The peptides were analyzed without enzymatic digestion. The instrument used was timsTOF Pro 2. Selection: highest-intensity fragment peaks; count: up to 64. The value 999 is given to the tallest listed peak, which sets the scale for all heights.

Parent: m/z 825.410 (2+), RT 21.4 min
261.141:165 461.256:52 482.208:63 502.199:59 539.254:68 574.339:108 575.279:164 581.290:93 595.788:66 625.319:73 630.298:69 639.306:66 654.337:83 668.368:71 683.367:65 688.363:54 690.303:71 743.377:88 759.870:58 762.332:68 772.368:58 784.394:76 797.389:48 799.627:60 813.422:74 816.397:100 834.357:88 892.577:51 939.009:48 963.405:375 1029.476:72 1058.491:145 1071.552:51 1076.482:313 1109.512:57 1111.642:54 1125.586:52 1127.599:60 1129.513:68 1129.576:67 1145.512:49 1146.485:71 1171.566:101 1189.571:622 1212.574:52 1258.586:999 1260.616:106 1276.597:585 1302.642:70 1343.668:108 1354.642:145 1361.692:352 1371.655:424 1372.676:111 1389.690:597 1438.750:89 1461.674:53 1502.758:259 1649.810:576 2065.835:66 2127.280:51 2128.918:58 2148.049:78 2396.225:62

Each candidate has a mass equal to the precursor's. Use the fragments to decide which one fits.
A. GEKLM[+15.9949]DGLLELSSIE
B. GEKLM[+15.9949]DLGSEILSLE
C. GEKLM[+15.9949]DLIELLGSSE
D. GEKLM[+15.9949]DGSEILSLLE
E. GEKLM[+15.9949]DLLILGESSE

Best fit: D

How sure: 99%
Explained peaks: y2+ 261.141; y4+ 461.256; b9++ 482.208; y5+ 574.339; b5+ 575.279; b12-NH3++ 630.298; b6+ 690.303; b14-NH3++ 743.377; precursor-H2O++ 816.397; b8+ 834.357; b9+ 963.405; b10+ 1076.482; b11-H2O+ 1171.566; b11+ 1189.571; b12-H2O+ 1258.586; b12+ 1276.597; a13+ 1361.692; b13-H2O+ 1371.655; b13-NH3+ 1372.676; b13+ 1389.690; b14-CH4SO+ 1438.750; b14+ 1502.758; precursor+ 1649.810